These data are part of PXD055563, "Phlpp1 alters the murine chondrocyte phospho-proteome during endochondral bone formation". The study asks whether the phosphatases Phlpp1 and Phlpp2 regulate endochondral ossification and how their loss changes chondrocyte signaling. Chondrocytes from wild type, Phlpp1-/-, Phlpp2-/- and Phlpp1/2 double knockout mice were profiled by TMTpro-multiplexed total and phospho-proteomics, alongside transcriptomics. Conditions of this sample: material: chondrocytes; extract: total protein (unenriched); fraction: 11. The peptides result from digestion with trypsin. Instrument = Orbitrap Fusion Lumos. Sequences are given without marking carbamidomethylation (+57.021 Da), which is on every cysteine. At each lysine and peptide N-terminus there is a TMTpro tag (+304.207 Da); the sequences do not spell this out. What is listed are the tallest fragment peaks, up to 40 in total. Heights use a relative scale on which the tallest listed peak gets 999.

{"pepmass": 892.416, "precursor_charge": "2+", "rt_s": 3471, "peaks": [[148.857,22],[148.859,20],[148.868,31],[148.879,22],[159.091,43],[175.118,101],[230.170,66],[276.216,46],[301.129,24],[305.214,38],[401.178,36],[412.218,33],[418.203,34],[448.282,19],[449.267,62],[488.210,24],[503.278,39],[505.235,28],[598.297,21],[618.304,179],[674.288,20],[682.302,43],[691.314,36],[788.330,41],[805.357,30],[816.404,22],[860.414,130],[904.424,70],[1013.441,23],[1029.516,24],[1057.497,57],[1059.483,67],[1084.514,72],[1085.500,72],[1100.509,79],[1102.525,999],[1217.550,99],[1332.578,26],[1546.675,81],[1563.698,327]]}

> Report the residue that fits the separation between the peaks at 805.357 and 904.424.
Observed 99.067, residue mass 99.068, matched to valine (V).

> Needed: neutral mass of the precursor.
Neutral mass: 1782.817 Da; formula: (m/z − 1.00728) × 2.

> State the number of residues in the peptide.
It contains 12 residues.

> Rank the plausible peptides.
M[+15.9949]DDPTVNWSNER, probability 99%

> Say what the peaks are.
mz,ion
175.118,y1
418.203,y3
505.235,y4
691.314,y5
805.357,y6
904.424,y7
1102.525,y9
1217.550,y10
1332.578,y11
682.302,b3
401.178,y3-NH3
488.210,y4-NH3
674.288,y5-NH3
788.330,y6-NH3
1084.514,y9-H2O
1085.500,y9-NH3
503.278,b2-CH4SO
618.304,b3-CH4SO
816.404,b5-CH4SO
1029.516,b7-CH4SO
860.414,precursor-CH4SO++
301.129,internal-NW
412.218,internal-PTVN
598.297,internal-PTVNW
159.091,imm(W)
305.214,intact tag

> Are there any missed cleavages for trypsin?
Missed cleavages: none.

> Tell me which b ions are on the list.
b3.

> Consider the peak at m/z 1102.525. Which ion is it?
The ion observed at m/z 1102.525 is y9. It represents the last 9 residues (PTVNWSNER), charge 1+.

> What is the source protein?
Eukaryotic peptide chain release factor GTP-binding subunit ERF3A (Gspt1, Q8R050), residues 359 to 370.